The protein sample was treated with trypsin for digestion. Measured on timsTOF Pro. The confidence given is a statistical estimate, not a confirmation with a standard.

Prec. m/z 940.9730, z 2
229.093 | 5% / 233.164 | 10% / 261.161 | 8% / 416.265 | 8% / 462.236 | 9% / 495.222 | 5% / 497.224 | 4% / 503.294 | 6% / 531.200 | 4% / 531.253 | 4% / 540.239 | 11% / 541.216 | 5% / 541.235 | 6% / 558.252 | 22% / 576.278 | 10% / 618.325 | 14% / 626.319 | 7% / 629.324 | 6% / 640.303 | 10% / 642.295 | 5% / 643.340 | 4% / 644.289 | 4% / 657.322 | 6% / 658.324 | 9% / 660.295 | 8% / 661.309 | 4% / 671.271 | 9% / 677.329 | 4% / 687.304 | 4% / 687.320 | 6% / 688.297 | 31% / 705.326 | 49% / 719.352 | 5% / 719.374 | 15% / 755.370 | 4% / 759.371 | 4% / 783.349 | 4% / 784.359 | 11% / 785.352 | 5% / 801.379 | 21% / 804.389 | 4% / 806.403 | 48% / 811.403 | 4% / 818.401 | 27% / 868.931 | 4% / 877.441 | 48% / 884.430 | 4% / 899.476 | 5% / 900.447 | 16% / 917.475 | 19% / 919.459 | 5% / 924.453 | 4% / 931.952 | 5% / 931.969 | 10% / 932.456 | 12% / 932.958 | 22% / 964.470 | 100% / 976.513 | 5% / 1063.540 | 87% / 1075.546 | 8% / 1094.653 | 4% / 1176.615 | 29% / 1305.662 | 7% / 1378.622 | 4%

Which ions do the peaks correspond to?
[(229.093, "internal-NN"), (233.164, "a2"), (261.161, "b2"), (416.265, "y3"), (462.236, "b4"), (503.294, "y4"), (576.278, "b5"), (618.325, "y5"), (677.329, "a6"), (687.304, "b6-H2O"), (688.297, "b6-NH3"), (705.326, "b6"), (719.374, "y6"), (801.379, "b7-NH3"), (806.403, "y7"), (818.401, "b7"), (877.441, "y8"), (899.476, "b8-H2O"), (900.447, "b8-NH3"), (917.475, "b8"), (931.969, "parent-H2O++"), (932.456, "parent-NH3++"), (932.958, "parent-NH3++ isotope"), (964.470, "y9"), (1063.540, "y10"), (1075.546, "b10"), (1176.615, "y11"), (1305.662, "y12")]

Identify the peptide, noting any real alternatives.
1. FLSNNEIVSASTDSQLR, 99%

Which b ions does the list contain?
b2, b4, b5, b6, b7, b8 and b10.

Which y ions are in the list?
y3, y4, y5, y6, y7, y8, y9, y10, y11 and y12.

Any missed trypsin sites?
The peptide contains none.